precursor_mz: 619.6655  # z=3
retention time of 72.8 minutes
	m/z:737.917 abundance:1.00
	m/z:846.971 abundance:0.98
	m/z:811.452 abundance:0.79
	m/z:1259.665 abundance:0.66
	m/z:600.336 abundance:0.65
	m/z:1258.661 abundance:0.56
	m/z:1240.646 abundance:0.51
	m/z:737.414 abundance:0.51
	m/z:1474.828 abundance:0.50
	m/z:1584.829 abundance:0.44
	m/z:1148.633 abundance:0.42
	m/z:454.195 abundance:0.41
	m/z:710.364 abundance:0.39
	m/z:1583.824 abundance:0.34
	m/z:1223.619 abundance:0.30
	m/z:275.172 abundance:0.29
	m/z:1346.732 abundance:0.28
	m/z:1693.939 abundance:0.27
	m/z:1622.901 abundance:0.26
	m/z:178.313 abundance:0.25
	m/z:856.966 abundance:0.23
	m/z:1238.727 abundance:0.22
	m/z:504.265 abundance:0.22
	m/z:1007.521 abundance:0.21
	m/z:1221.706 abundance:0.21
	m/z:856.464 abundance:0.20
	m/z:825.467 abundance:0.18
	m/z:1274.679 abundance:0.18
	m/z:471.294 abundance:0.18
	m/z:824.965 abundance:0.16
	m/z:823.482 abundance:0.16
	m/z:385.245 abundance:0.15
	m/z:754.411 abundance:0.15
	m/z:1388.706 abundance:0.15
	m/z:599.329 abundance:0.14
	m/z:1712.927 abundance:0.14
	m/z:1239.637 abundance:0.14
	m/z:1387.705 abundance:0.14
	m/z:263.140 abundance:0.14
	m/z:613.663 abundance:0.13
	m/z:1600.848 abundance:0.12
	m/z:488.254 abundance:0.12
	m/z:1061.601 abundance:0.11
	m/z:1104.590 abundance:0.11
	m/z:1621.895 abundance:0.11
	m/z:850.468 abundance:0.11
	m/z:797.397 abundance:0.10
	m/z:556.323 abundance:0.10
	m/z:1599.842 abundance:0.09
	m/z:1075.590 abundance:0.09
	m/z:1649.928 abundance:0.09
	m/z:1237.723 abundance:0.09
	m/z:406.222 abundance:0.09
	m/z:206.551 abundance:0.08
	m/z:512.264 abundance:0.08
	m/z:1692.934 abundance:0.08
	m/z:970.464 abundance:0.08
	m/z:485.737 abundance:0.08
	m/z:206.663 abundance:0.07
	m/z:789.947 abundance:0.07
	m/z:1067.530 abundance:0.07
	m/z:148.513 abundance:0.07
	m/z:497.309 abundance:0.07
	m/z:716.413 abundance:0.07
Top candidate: EKVPEGPIPPSTPKFAY
Chance of being right: 99%
Not ruled out: none
Monoisotopic mass: 1855.9720 Da | Matched intensity: 67% | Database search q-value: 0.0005 | Organism: Homo sapiens | Observed mass: 1855.975 Da | Order taken from the database: V3-P4, G6-P7, T12-P13
Fragment annotation:
- 737.917: c_14++
- 846.971: c_16++
- 811.452: c_15++
- 1259.665: z_12+H
- 600.336: c_5
- 1258.661: z_12
- 1474.828: c_14
- 1584.829: z_15+H
- 1148.633: c_11
- 710.364: z_6
- 1583.824: z_15
- 275.172: c_2
- 1346.732: c_13
- 856.966: z_16++ M+1
- 504.265: y_9++
- 1007.521: y_9
- 856.464: z_16++
- 1274.679: y_12
- 471.294: c_4
- 754.411: c_7
- 1388.706: z_13+H
- 599.329: c_5-H
- 1712.927: z_16+H
- 1387.705: z_13
- 613.663: precursor-H2O+++
- 1600.848: y_15 M+1
- 1061.601: c_10
- 1104.590: z_10
- 1621.895: c_15
- 850.468: b_8
- 797.397: z_7
- 1599.842: y_15
- 512.264: z_4
- 1692.934: c_16

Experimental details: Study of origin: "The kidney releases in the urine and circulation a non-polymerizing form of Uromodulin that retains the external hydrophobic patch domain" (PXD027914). Derived from Homo sapiens. Sample details: method: Orbitrap Fusion Lumos, chymotrypsin digest, EThcD. Digested with chymotrypsin. The data were collected using EThcD fragmentation.